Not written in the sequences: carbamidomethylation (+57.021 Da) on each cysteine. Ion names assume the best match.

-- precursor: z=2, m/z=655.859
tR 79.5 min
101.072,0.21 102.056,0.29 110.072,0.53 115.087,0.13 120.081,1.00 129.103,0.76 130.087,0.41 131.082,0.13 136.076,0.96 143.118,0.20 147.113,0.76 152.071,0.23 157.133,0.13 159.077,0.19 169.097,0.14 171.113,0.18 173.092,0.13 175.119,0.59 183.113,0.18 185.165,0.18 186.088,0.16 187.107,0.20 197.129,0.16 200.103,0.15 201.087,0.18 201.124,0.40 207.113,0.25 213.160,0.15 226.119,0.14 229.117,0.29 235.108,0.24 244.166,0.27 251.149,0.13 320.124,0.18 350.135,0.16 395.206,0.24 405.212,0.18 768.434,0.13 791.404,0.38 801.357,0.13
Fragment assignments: 147.113 (y1), 405.212 (y4), 768.434 (y7), 229.117 (b2), 129.103 (y1-H2O), 130.087 (y1-NH3), 201.124 (a2), 395.206 (int(HISG)), 110.072 (imm H)
Suggested sequence: LDGSGILHISGNK, high
Molecular formula: C56H95N17O19
Calculated monoisotopic mass: 1309.6990 Da
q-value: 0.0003
Protein: SHSP domain-containing protein (hsp-12.3, Q20164)
Position in protein: 95-107
Organism: Caenorhabditis elegans
Order taken from the database: L1-D2, G3-I6, L7-I9, S10-N12

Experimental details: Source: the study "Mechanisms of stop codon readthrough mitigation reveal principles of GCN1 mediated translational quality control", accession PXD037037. The study covers Caenorhabditis elegans and Homo sapiens. The study examines how metazoan cells clear proteins made by stop codon readthrough into the 3′UTR, involving the BAG6 chaperone complex and the ribosome collision sensor GCN1. Proteomics covers affinity pull-downs (GFP-Trap interactome and mRNA pull-down of a YFP reporter) from C. elegans and samples from human HEK293 cells. Peptides were produced with trypsin as the protease. Which instrument and fragmentation? Q Exactive HF and HCD.